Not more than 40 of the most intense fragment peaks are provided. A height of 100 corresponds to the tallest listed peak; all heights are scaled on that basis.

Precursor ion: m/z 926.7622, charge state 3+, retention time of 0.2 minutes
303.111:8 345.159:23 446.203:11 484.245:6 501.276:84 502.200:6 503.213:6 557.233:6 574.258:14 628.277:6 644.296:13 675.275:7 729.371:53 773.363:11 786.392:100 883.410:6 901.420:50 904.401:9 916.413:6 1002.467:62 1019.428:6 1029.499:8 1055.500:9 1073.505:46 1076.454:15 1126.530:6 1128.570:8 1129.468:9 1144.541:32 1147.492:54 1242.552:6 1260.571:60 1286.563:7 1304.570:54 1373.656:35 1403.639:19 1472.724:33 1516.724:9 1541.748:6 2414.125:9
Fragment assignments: 303.111 [int. C(cam)AA], 345.159 [b3], 446.203 [b4], 501.276 [y4], 557.233 [b6-NH3], 628.277 [b7-NH3], 729.371 [y6], 786.392 [y7], 883.410 [y8-H2O], 901.420 [y8], 1002.467 [y9], 1055.500 [y10-H2O], 1073.505 [y10], 1126.530 [y11-H2O], 1144.541 [y11], 1286.563 [y12-H2O], 1304.570 [y12], 1403.639 [y13], 1516.724 [y14]
Peptide matches:
- NMVTGAAQ(deam)MDGAILVC(cam)AATDGPMPQTR picked at isotope +1 75%
Observed mass: 2777.265 Da (M+1 peak)

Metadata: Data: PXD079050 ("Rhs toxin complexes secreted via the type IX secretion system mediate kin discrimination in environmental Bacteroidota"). Sample source (organism): Chryseobacterium nematophagum. Sample details: material: culture supernatant (secreted proteins); time: overnight culture; extract: TCA precipitation. Proteolysis: trypsin. Mass spectrometer used: timsTOF HT.